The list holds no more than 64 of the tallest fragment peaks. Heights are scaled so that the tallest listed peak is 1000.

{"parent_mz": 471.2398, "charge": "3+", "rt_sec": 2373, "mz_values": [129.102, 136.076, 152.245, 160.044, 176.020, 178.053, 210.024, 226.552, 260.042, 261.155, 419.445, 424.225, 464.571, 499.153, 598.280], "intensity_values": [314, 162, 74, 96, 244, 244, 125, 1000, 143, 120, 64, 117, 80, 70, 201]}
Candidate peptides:
#1 AKPWTVMSSYNK | 90%
Backbone bonds with an ion: 3 of 11
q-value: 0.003
Protein: Beta-glucosidase (SAMN02745226_00449, A0A1M7S474)
Location: 200-211
Measured neutral mass: 1410.698 Da
Fragment assignments: y2 (261.16), y3 (424.23), y5 (598.28), y1-H2O (129.10), Imm-Y (136.08)

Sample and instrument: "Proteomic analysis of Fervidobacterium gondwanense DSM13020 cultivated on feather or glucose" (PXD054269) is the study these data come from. Derived from Fervidobacterium gondwanense DSM 13020. Experimental condition: strain: DSM 13020; genome: CP126501. Digestion of the proteins employed trypsin. Instrument for these spectra: Orbitrap Exploris 480.